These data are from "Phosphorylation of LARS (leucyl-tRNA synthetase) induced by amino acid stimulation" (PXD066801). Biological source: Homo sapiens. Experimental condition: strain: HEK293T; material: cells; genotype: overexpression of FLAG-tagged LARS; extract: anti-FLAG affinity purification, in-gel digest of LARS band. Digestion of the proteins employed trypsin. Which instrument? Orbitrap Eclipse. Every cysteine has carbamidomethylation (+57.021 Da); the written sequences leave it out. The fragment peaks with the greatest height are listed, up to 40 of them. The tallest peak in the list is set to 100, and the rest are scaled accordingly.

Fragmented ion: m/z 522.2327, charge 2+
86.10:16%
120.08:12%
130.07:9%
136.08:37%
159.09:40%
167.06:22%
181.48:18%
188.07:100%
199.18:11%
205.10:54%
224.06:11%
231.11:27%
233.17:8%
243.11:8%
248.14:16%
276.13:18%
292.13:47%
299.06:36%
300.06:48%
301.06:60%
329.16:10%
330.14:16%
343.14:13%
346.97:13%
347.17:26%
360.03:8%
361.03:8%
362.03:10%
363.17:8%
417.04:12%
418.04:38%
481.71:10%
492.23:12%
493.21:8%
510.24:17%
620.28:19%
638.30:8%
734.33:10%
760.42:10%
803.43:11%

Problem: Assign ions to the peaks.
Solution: {"120.08": "immonium F", "136.08": "immonium Y", "159.09": "immonium W", "205.10": "y1", "243.11": "internal QN", "248.14": "a2", "276.13": "b2", "292.13": "y2", "329.16": "b3-H2O", "330.14": "b3-NH3", "347.17": "b3", "363.17": "internal AYQ", "492.23": "b4-H2O", "493.21": "b4-NH3", "510.24": "b4", "620.28": "b5-H2O", "638.30": "b5", "734.33": "b6-H2O"}

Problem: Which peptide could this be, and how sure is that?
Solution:
- QFAYQNSW (prob. 0.99)

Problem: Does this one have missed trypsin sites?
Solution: No missed sites.

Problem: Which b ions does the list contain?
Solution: b2, b3, b4 and b5.